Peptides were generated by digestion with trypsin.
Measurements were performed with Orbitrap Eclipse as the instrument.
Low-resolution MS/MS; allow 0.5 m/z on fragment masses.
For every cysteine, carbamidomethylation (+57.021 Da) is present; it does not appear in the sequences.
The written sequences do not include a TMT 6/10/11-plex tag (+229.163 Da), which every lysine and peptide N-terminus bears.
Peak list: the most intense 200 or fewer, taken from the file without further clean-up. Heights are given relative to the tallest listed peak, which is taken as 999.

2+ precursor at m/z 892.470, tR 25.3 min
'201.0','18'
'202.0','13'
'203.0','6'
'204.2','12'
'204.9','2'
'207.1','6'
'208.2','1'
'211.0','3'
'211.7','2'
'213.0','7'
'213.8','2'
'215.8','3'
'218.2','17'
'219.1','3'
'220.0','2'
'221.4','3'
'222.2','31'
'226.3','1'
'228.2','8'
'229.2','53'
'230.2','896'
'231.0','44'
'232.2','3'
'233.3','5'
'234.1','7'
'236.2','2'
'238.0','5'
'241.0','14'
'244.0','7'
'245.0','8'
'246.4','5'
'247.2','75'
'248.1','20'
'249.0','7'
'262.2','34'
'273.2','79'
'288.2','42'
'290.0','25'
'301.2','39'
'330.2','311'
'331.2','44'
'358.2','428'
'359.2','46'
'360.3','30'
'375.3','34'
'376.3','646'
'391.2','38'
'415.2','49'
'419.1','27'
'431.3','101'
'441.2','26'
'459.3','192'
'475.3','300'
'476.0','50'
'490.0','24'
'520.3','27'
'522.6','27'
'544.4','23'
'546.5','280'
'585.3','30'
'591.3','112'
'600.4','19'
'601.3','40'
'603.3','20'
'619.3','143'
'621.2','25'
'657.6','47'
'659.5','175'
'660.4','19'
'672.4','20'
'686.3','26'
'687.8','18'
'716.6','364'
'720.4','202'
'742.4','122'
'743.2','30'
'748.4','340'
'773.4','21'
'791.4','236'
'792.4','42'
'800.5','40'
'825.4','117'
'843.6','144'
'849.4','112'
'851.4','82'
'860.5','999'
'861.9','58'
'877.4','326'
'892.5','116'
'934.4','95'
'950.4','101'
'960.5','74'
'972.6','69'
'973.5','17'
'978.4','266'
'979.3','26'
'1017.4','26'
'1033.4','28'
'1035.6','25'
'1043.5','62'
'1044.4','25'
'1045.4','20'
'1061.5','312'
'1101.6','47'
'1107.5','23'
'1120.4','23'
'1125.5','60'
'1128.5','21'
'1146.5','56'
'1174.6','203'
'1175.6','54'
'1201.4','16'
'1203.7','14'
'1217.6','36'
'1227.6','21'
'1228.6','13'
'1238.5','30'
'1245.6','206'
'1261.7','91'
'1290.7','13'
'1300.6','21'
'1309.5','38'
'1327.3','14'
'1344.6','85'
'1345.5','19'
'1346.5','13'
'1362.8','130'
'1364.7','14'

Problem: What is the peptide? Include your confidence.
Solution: QTCEETM(ox)LAVK
Reliability: 99%

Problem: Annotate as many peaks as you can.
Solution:
  376.3 y_1
  358.2 b_1
  748.4 b_4
  877.4 b_5
  330.2 a_1
  475.3 y_2
  546.5 y_3
  978.4 b_6
  720.4 a_4
  459.3 b_2
  659.5 y_4
  619.3 b_3
  591.3 a_3
  849.4 a_5
  431.3 a_2
  950.4 a_6
  960.5 b_6-H2O
  1125.5 b_7
  601.3 b_3-H2O
  1309.5 b_9
  1238.5 b_8
  441.2 b_2-H2O
  979.3 b_6 isotope
  1107.5 b_7-H2O
  660.4 y_4 isotope